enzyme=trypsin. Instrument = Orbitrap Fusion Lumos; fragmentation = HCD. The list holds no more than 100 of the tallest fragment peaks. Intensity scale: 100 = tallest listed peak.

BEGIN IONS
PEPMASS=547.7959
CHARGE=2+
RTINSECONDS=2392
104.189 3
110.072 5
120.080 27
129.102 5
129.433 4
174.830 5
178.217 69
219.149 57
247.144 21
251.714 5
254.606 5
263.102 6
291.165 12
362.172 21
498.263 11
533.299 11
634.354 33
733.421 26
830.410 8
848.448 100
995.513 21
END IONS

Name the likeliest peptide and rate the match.
- VFDVTK[GG]GSK, 0.99

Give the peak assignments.
120.080 F immonium; 129.102 y1-H2O; 219.149 a2; 247.144 b2; 263.102 int(FD); 291.165 y3; 362.172 b3; 498.263 y8²⁺; 533.299 y4; 634.354 y5; 733.421 y6; 848.448 y7; 995.513 y8

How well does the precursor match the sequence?
Referenced to the computed m/z of 547.7957, the error is +0.4 ppm.

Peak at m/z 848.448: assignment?
The annotation at m/z 848.448 is y7, which stands for the last 7 residues (DVTKGSK), charge 1+.

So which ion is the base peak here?
The ion observed at m/z 848.448 is y7. It represents the last 7 residues (DVTKGSK), charge 1+.

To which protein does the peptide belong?
Membrane-associated progesterone receptor component 2 (PGRMC2, O15173), residues 127 to 135.